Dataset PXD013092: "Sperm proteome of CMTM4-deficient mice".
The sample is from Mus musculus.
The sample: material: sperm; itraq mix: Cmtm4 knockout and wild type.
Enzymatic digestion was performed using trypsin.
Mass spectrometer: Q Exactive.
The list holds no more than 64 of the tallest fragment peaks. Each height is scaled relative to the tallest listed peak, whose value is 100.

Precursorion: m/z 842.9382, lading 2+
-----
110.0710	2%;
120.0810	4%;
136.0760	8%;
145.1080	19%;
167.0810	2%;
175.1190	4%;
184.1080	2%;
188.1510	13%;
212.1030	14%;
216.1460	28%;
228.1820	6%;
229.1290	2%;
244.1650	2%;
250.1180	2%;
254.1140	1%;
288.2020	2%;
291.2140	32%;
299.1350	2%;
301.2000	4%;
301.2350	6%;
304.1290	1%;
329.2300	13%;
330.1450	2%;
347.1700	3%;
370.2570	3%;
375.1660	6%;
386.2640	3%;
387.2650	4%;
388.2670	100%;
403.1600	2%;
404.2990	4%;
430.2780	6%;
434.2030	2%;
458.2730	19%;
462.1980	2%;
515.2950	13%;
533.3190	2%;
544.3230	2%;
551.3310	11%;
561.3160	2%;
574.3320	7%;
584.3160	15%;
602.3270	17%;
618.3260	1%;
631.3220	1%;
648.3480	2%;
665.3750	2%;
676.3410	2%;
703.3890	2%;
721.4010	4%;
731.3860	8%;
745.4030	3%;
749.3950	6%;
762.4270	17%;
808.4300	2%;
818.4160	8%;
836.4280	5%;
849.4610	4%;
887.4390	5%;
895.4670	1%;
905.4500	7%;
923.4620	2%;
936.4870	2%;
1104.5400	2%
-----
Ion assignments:
- y1 +K(+144.10), 291.2140
- y2 +P, 388.2670
- y3 +Y, 551.3310
- y4 +N, 665.3750
- y5 +P, 762.4270
- y6 +S, 849.4610
- y7 +S, 936.4870
- b1 +(+144.10)-A, 216.1460
- b2 +L, 329.2300
- b3 +E, 458.2730
- b4 +G, 515.2950
- b5 +S, 602.3270
- b6 +F, 749.3950
- b7 +S, 836.4280
- b8 +S, 923.4620
- y2-H2O, 370.2570
- y3-H2O, 533.3190
- y4-NH3, 648.3480
- y5-NH3, 745.4030
- b5-H2O, 584.3160
- b6-H2O, 731.3860
- b7-H2O, 818.4160
- b8-H2O, 905.4500
- a1, 188.1510
- a2, 301.2350
- a3, 430.2780
- a5, 574.3320
- a6, 721.4010
- a7, 808.4300
- a8, 895.4670
- internal-PN-CO, 184.1080
- internal-PN, 212.1030
- internal-SPN, 299.1350
- internal-PNY, 375.1660
- internal-SPNY, 462.1980
- immonium F, 120.0810
- immonium Y, 136.0760
- whole tag, 145.1080
Sequence: (+144.10)-ALEGSFSSPNYPK(+144.10) (almost certain)
Mods: an iTRAQ 4-plex tag on the N-terminus and an iTRAQ 4-plex tag on K13
Calculated mass: 1683.8712 Da
Explained intensity: 87%
Protein match: CUB and zona pellucida-like domain-containing protein 1 (Cuzd1, P70412)
Position in protein: 160-172
Protein's organism: Mus musculus
Neutral mass: 1683.862 Da
Order not fixed by the main ion series: none